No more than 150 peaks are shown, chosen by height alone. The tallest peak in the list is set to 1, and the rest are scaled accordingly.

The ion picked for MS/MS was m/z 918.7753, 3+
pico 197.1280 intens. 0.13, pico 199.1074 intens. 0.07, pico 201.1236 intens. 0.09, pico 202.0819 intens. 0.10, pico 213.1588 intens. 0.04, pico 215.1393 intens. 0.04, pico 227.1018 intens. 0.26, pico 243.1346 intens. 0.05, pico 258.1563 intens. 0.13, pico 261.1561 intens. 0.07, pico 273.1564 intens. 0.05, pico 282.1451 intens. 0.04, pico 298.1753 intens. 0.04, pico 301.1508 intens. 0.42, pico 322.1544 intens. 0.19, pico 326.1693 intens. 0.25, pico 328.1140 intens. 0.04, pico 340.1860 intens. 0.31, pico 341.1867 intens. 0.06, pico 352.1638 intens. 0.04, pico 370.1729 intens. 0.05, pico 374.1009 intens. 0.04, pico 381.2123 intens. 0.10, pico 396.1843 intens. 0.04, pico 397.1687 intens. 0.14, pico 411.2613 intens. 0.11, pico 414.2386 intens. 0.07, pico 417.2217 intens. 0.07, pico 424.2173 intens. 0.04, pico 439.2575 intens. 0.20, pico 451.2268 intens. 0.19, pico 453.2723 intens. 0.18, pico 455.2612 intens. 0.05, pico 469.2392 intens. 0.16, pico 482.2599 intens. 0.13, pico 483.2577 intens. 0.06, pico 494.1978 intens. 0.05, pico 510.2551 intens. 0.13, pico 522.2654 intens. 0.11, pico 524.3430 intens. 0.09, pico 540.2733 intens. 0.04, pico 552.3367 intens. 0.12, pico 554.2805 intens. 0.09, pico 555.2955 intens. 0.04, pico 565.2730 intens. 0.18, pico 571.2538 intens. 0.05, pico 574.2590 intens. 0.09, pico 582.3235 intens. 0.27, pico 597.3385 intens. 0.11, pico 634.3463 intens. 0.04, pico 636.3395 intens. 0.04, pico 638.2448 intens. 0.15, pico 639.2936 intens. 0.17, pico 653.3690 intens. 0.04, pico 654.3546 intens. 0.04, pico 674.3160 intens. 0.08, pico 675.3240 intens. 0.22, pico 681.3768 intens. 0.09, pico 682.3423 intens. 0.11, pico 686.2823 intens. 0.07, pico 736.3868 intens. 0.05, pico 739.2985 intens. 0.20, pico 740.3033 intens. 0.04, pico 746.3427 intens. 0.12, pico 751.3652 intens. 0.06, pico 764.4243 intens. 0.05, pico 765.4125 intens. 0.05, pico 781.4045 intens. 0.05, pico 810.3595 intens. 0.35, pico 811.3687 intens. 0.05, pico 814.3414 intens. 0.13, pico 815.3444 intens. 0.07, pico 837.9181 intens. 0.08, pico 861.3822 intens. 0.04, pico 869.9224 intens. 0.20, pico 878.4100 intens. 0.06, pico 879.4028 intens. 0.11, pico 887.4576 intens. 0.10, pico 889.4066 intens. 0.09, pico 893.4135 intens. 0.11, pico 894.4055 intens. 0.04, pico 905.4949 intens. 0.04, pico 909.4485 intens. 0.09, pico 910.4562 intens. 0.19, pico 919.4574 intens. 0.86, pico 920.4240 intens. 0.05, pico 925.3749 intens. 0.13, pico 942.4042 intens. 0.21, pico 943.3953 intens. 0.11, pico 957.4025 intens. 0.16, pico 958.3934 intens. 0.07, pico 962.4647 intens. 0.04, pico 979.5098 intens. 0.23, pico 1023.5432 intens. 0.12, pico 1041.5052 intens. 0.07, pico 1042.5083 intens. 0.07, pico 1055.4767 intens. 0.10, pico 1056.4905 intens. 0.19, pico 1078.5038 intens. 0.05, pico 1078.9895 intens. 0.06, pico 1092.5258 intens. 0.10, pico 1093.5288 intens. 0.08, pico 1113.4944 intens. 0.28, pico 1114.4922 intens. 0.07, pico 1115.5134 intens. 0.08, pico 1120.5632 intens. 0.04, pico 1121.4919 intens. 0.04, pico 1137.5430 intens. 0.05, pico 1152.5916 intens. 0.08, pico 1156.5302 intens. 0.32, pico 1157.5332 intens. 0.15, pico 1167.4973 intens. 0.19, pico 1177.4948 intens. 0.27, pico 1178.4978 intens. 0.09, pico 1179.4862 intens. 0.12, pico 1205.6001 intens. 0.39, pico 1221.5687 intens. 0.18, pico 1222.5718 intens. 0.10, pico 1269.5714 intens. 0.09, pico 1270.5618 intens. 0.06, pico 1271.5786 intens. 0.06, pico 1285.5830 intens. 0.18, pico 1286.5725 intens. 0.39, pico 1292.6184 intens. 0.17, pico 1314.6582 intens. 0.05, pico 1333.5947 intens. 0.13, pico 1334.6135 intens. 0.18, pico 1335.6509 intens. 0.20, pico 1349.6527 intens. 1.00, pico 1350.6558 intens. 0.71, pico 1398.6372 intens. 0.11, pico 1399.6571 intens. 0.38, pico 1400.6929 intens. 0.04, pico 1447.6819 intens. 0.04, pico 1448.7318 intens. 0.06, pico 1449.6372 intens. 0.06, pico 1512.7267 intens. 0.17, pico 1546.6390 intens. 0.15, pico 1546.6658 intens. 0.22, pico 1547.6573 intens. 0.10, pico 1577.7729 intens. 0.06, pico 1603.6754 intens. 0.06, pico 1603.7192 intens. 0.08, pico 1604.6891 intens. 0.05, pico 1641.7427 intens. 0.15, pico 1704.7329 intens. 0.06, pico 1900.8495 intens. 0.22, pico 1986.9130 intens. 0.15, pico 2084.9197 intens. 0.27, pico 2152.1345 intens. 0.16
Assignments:
- 417.22: y3 +NQR
- 554.28: y4 +H
- 682.34: y5 +Q
- 909.45: y7 +VQ
- 1349.65: y11
- 675.32: y11++
- 1448.73: y12 +V
- 1120.56: y9-NH3
- 1041.51: y18-NH3++
- 282.15: b3-NH3
- 396.18: b4-H2O
- 397.17: b4-NH3
- 510.26: b5-NH3
- 639.29: b6-NH3
- 1350.66: y11 M+1
ID: QGLDIEIFGM[+15.9949]EGVPDDIVQQHNQR
How sure: 90%
Alternatives: none close
Molecular formula: C117H184N34O41S
Explained intensity: 15%
Organism: Sordaria macrospora
Precursor neutral mass: 2753.304 Da
Looks chimeric with: LANM[+15.9949]DISQYDIALSPEPTSAVVYDK/3 at m/z 919.45, with b6 674.32, b8 889.41, y9 979.51, b10 1167.50, y11 1205.60

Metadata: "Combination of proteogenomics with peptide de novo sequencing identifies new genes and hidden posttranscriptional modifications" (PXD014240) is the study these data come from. Sampled organism(s): Sordaria macrospora. Sample details: strain: R19027 (wild type); genotype: wild type; genome: PRJNA391581; material: mycelium; time: 7 days; medium: BMM liquid medium; method: trypsin digestion, pH 8. The peptides come from proteins digested with trypsin.